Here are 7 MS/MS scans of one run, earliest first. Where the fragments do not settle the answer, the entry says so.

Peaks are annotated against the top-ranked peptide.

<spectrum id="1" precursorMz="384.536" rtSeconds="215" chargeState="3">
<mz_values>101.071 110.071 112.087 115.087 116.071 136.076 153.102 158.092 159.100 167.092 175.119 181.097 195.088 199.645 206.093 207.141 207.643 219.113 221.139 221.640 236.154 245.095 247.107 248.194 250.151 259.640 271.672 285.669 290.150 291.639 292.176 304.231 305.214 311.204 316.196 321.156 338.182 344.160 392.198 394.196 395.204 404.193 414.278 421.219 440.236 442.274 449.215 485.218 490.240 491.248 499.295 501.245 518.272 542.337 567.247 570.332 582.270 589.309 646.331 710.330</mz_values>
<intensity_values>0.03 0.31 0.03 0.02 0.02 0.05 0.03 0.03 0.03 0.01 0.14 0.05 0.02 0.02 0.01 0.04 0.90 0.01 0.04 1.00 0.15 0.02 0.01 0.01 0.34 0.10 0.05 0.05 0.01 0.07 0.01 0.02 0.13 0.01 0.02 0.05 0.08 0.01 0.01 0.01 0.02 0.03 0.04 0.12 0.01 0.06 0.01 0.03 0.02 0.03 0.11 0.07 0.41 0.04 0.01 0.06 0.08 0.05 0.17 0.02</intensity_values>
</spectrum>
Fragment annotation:
110.071: imm H
112.087: imm R-NH3
136.076: imm Y
158.092: y1-NH3
175.119: y1
221.640: b1 2+
245.095: int(PM(+15.99))
250.151: b2 2+
259.640: y4-CH4SO 2+
285.669: b3 2+
291.639: y4 2+
305.214: whole tag
321.156: y2-NH3
338.182: y2
414.278: a1
421.219: y3-CH4SO
442.274: b1
485.218: y3
499.295: b2
518.272: y4-CH4SO
542.337: a3
570.332: b3
582.270: y4
589.309: y5-CH4SO
646.331: y6-CH4SO
710.330: y6
Proposed peptides: {"(+304.21)-HGAPM(+15.99)YR": 0.99}
Backbone bonds with an ion: 6 of 6; Protein match: Adenosine 3'-phospho 5'-phosphosulfate transporter 1 (Slc35b2, Q91ZN5)

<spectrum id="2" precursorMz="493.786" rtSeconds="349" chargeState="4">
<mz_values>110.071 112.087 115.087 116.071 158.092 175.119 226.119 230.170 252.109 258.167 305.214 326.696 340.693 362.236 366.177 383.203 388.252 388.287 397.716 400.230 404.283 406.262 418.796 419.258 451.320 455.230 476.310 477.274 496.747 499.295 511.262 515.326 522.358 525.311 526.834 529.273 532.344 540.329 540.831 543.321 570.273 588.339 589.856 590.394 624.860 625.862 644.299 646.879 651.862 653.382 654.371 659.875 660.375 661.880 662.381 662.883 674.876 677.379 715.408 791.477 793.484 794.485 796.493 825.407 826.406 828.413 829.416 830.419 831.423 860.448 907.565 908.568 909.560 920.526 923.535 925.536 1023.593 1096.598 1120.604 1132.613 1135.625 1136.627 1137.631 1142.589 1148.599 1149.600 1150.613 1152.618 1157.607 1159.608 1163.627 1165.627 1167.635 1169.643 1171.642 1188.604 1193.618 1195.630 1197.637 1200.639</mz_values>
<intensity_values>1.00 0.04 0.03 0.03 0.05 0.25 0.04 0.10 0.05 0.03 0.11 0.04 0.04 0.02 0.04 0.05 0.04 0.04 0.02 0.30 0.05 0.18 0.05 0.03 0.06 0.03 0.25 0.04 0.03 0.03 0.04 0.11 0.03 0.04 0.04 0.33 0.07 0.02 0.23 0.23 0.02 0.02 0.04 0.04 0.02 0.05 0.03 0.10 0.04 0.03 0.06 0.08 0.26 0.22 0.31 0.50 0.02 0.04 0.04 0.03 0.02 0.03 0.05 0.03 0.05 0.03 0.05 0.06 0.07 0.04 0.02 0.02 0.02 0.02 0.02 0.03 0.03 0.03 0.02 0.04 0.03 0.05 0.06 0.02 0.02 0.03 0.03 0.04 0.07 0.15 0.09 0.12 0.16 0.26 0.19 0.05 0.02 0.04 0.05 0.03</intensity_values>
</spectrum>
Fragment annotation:
110.071: imm H
112.087: imm R-NH3
305.214: whole tag
340.693: b3 2+
397.716: b4 2+
406.262: b1
451.320: y1
455.230: b5 2+
477.274: y9 3+
496.747: b6-H2O 2+
515.326: a2
525.311: b2-H2O
532.344: y6 2+
543.321: b2
570.273: b7 2+
589.856: y7 2+
590.394: y2-NH3
646.879: y8 2+
715.408: y9 2+
Proposed peptides: {"(+304.21)-THHNDTELIRK(+304.21)": 0.99}
Backbone bonds with an ion: 7 of 10; Protein match: GMP synthase [glutamine-hydrolyzing] (Gmps, Q3THK7)

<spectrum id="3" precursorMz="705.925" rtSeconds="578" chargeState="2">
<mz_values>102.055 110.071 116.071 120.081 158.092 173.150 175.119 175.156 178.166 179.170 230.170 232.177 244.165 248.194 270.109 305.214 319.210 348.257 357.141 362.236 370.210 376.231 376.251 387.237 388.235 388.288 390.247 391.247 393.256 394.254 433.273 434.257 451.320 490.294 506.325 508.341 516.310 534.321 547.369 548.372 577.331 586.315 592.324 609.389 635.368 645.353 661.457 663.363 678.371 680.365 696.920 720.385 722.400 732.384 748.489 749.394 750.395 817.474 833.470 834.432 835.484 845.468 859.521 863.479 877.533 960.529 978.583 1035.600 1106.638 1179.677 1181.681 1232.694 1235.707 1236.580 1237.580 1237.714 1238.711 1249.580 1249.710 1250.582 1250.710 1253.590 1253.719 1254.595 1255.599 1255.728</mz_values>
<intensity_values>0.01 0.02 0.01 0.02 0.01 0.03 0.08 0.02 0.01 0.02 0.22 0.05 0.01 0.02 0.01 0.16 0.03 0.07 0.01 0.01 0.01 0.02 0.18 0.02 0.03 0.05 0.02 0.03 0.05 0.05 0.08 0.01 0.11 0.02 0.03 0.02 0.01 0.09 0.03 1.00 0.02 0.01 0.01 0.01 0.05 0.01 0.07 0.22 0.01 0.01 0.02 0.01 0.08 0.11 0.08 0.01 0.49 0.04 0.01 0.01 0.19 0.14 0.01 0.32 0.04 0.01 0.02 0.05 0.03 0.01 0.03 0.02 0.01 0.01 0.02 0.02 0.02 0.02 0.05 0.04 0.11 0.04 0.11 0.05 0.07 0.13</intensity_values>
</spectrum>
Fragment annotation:
305.214: whole tag
451.320: y1
548.372: y2
592.324: b3
635.368: a4
645.353: b4-H2O
661.457: y3
663.363: b4
696.920: precursor-H2O 2+
722.400: a5
732.384: b5-H2O
748.489: y4
750.395: b5
835.484: a6
845.468: b6-H2O
863.479: b6
960.529: b7
Proposed peptides: {"(+304.21)-DATASLPK(+304.21)": 0.55, "(+304.21)-ADTASLPK(+304.21)": 0.35}
Two adjacent residues could be the other way round.

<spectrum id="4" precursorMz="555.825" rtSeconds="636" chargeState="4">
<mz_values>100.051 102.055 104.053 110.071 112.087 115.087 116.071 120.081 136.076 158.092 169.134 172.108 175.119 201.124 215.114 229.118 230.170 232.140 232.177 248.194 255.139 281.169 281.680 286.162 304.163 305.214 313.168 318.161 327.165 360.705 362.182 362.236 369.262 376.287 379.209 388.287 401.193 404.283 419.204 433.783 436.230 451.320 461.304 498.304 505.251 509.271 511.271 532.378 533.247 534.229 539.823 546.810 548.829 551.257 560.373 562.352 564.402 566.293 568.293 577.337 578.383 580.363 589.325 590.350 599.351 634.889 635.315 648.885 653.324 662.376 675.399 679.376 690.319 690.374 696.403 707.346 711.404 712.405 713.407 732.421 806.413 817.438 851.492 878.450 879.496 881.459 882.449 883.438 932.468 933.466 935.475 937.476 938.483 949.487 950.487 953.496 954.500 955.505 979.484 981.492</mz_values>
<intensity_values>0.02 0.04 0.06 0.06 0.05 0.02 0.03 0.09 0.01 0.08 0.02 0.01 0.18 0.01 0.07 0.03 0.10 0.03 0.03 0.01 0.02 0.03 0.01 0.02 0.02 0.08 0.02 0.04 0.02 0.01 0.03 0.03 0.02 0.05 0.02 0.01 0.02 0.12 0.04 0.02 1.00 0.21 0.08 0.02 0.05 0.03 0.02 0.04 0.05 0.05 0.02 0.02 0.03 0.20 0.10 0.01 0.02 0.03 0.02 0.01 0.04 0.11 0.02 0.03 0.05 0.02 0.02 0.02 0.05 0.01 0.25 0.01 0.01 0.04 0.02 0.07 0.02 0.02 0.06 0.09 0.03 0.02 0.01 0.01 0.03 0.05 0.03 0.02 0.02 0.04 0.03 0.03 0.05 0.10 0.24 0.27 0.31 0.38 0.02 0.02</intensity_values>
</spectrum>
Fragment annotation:
102.055: imm E
104.053: imm M
305.214: whole tag
369.262: b1 2+
433.783: b2 2+
451.320: y1
498.304: b3 2+
539.823: b4-H2O 2+
548.829: b4 2+
590.350: b5-H2O 2+
599.351: b5 2+
648.885: b6 2+
679.376: y3-NH3
696.403: y3
713.407: b7 2+
Proposed peptides: {"(+304.21)-K(+304.21)EETTVEVNMK(+304.21)": 0.90}
Backbone bonds with an ion: 9 of 10; Protein match: ATP-dependent RNA helicase DHX29 (Dhx29, Q6PGC1)

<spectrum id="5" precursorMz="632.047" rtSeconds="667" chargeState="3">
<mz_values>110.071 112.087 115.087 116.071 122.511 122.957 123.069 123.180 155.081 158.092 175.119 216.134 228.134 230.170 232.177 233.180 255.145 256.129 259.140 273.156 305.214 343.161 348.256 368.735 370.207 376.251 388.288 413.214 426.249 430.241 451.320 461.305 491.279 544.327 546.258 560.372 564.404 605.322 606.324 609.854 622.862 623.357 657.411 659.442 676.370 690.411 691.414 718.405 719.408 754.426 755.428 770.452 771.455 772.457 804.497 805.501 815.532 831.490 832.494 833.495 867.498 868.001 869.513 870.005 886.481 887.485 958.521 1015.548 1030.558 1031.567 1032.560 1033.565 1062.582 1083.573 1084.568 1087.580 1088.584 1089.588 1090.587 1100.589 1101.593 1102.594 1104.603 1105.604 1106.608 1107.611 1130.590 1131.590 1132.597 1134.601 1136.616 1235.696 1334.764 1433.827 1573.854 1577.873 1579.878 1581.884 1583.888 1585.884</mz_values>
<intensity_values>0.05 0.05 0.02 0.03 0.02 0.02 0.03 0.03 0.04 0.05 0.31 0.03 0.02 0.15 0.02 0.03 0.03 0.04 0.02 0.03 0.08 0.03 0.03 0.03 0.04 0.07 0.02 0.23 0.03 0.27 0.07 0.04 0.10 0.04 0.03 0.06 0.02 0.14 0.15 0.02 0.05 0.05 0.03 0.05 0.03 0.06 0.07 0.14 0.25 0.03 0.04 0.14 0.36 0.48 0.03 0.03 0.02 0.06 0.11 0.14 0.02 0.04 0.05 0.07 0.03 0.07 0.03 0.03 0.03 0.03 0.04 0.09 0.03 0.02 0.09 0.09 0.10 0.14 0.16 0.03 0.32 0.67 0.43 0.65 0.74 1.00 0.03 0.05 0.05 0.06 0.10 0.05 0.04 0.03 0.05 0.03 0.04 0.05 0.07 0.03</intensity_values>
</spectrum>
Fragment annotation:
112.087: imm R-NH3
305.214: whole tag
368.735: y3 2+
426.249: y4 2+
451.320: y1
461.305: b2
560.372: b3
659.442: b4
815.532: b6
1062.582: y6-NH3
1136.616: y7
1235.696: y8
1334.764: y9
1433.827: y10
Proposed peptides: {"(+304.21)-GVVVVGVEDREK(+304.21)": 0.90}
Backbone bonds with an ion: 8 of 11; Protein match: Translational activator of cytochrome c oxidase 1 (Taco1, Q8K0Z7)

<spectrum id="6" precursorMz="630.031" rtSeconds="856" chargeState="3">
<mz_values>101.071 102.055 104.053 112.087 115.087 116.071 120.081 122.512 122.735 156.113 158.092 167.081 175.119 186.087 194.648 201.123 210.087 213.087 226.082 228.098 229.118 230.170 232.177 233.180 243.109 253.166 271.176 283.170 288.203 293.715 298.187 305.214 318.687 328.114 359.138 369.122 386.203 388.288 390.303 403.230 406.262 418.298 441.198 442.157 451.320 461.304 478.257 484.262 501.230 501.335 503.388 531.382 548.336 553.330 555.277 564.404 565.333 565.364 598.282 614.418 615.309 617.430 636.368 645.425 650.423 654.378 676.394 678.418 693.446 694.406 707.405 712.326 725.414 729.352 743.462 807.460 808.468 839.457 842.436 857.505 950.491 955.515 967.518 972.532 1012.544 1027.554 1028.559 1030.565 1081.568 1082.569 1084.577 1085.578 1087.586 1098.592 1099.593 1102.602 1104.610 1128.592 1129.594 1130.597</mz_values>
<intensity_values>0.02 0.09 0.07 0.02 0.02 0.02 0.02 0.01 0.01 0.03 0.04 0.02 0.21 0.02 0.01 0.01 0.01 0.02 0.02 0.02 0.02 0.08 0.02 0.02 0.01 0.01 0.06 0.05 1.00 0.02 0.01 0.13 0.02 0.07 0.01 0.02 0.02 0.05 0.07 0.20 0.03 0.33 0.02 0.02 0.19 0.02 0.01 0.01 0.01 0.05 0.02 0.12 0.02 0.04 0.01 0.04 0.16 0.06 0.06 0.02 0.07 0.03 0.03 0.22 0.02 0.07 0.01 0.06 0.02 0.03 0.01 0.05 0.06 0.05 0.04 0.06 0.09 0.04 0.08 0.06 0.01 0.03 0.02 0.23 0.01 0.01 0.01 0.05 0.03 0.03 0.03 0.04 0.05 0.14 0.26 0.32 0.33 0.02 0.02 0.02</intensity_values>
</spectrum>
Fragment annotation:
101.071: imm Q
102.055: imm E
120.081: imm F
305.214: whole tag
406.262: b1
451.320: y1
553.330: b2
564.404: y2
636.368: b3-H2O
654.378: b3
693.446: y3
707.405: b4-H2O
725.414: b4
808.468: y4
839.457: b5
950.491: b6-NH3
967.518: b6
Proposed peptides: {"(+304.21)-TFTANQIDEIK(+304.21)": 0.90}
Backbone bonds with an ion: 10 of 10; Protein match: Actin-related protein 6 (Actr6, Q9D864)

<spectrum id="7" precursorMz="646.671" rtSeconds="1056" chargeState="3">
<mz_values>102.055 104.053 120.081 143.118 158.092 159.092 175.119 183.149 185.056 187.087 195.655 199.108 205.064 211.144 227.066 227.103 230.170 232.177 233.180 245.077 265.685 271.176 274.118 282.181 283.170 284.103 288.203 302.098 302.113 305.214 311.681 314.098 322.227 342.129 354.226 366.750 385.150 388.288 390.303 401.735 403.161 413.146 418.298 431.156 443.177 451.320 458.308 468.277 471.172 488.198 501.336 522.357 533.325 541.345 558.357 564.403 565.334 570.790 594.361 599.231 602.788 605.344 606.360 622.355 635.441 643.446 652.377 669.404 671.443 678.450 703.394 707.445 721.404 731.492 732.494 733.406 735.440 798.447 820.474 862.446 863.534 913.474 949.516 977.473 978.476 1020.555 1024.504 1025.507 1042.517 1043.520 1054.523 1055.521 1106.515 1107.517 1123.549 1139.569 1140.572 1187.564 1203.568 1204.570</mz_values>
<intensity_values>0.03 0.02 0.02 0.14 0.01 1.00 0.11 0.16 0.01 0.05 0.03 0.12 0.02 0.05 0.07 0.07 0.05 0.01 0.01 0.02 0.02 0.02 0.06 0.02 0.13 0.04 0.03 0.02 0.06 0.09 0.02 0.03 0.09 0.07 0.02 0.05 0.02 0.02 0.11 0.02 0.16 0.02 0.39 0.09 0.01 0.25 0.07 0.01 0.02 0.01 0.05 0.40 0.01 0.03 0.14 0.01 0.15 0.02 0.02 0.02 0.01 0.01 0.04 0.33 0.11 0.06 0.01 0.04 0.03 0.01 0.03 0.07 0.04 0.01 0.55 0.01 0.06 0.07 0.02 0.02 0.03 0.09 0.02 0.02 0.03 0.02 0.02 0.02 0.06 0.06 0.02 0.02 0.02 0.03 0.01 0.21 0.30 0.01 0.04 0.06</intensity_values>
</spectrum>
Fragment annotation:
102.055: imm E
104.053: imm M
158.092: y1-NH3
175.119: y1
271.176: y2-NH3
288.203: y2
305.214: whole tag
390.303: a1
418.298: b1
458.308: y4
501.336: b2-CH4SO
541.345: y5-CH4SO
558.357: b3-CH4SO
565.334: b2
594.361: a3
605.344: y5
622.355: b3
669.404: y6-CH4SO
671.443: b4-CH4SO
707.445: a4
733.406: y6
735.440: b4
798.447: y7-CH4SO
862.446: y7
913.474: y8-CH4SO
977.473: y8
1042.517: y9-CH4SO
1043.520: y9-CH4SO M+1
1106.515: y9
1139.569: y10-CH4SO
1203.568: y10
Proposed peptides: {"(+304.21)-IM(+15.99)GIPEDEQM(+15.99)GLLR": 0.99}
Backbone bonds with an ion: 12 of 13; Protein match: Myosin-9 (Myh9, Q8VDD5)

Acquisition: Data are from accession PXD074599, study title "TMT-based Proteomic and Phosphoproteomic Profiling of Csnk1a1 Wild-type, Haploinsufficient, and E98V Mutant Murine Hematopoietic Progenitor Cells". Taxon: Mus musculus. Sample details: material: hematopoietic progenitor cells; extract: total proteome; mixed genotypes: Csnk1a1 wild type, heterozygous floxed, haploinsufficient, E98V mutant; fraction: 28. The digest was prepared with trypsin. Fragmentation by HCD; spectra measured on Orbitrap Exploris 480.